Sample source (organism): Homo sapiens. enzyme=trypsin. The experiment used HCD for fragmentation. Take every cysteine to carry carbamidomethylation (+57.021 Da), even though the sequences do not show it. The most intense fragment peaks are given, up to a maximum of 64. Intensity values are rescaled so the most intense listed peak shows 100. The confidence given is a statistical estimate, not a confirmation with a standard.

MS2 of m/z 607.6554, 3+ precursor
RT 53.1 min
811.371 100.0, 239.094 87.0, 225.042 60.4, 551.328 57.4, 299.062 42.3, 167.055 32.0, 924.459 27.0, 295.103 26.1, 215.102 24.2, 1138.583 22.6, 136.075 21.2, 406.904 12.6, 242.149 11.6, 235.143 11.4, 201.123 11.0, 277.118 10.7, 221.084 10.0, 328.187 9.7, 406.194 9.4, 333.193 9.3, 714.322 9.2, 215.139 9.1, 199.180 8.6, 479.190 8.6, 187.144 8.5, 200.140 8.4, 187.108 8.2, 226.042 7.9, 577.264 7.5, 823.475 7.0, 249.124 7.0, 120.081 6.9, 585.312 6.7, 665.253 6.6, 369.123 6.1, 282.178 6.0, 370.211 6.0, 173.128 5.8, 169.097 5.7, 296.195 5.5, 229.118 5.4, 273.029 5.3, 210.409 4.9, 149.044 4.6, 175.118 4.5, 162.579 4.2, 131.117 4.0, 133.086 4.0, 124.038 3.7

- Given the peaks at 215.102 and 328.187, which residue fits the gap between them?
  gap=113.085; residue=leucine or isoleucine (L/I); residue mass=113.084

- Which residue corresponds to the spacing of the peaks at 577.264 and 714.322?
  It works out to 137.058, which fits histidine (H) (residue mass 137.059).

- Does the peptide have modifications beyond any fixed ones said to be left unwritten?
  No, none to report.

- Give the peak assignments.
  - 333.193: y2+
- 577.264: y4+
- 714.322: y5+
- 811.371: y6+
- 406.194: y6++
- 924.459: y7+
- 1138.583: y9+
- 215.102: b2+
- 328.187: b3+
- 187.108: a2+
- 370.211: internal LQQ
- 479.190: internal PHDE

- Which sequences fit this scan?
  VDLQQVTIIPHDEWK
Match confidence: 0.99
Also possible: none

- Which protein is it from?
  Cilia- and flagella- associated protein 210 (CFAP210, Q0VFZ6), residues 42 to 56.

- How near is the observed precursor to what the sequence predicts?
  The error is -1.4 ppm, given a calculated m/z of 607.6562.